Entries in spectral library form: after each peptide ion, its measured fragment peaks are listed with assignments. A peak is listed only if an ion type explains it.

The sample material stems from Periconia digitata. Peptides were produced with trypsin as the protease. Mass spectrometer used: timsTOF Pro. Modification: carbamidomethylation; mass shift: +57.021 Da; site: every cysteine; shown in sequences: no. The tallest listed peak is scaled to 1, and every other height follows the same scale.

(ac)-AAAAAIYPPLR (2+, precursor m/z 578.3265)
185.090;0.017 b2
256.128;0.140 b3
327.164;0.296 b4
385.252;0.018 y3
398.203;0.189 b5
419.223;0.028 internal AAIY
465.278;0.176 y4-NH3
482.304;0.696 y4
511.276;0.050 b6
628.339;0.019 y5-NH3
645.366;1.000 y5
758.452;0.764 y6
829.486;0.753 y7
900.525;0.562 y8
971.556;0.190 y9
Probability correct: 0.99